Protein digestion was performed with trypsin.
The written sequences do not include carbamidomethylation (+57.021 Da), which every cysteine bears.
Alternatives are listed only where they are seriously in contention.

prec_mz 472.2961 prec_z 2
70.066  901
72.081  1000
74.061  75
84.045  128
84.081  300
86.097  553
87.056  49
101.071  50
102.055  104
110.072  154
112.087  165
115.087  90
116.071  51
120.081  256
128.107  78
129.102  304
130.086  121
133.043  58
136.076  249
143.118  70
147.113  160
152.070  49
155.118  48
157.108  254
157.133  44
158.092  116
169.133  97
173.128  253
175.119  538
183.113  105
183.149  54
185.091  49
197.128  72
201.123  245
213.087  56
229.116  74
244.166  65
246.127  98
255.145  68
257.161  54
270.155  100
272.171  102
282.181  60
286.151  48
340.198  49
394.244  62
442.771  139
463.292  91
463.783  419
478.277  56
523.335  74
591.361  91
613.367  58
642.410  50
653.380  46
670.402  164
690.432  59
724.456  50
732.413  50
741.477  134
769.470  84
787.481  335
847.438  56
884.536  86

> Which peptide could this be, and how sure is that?
RPVLGFVR, probability 99%

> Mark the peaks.
immonium V = 72.081, immonium P = 70.066, immonium L/I = 86.097, y(1) = 175.119, precursor-NH3++ = 463.783, y(7) = 787.481, immonium F = 120.081, y(1)-H2O = 157.108, immonium R-NH3 = 112.087, b(6) = 670.402, a(7) = 741.477, y(1)-NH3 = 158.092, internal PV-CO = 169.133, y(5) = 591.361, precursor-H2O++ = 463.292, b(7) = 769.470, b(5) = 523.335, internal PV = 197.128, y(7)++ = 394.244, y(6) = 690.432, internal PVLGFV = 613.367, y(4) = 478.277, y(2)-NH3 = 257.161, a(6) = 642.410, b(6)-NH3 = 653.380

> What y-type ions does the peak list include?
y1, y4, y5, y6 and y7.

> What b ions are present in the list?
b5, b6 and b7.